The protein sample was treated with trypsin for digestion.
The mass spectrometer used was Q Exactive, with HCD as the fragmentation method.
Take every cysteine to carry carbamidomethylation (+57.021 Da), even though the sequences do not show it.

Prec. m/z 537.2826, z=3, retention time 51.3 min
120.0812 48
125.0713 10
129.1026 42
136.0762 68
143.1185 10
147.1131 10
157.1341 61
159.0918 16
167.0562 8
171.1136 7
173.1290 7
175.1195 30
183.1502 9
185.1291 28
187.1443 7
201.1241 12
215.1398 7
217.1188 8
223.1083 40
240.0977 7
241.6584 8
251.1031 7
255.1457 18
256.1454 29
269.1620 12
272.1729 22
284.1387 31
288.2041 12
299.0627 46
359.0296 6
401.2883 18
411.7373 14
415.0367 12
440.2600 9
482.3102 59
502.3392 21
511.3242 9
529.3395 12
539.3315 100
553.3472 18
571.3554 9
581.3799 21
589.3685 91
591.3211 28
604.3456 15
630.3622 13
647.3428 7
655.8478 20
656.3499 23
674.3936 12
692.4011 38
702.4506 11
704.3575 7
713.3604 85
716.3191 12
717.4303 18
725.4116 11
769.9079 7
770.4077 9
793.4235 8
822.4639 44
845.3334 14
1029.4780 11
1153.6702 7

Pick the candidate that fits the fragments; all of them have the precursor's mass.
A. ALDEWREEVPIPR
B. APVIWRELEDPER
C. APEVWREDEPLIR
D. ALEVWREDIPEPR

Answer: A (ALDEWREEVPIPR). Number of matched b and y ions: 10 for A, 2 for B, 4 for C and 5 for D.

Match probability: 99%
Explained peaks:
* 175.1195 = y1
* 272.1729 = y2
* 482.3102 = y4
* 241.6584 = y4++
* 581.3799 = y5
* 591.3211 = y9++
* 655.8478 = y10++
* 713.3604 = y11++
* 769.9079 = y12++
* 185.1291 = b2
* 255.1457 = y2-NH3
* 704.3575 = y11-H2O++
* 157.1341 = a2
* 159.0918 = imm W
* 656.3499 = y10++ 13C
* 770.4077 = y12++ 13C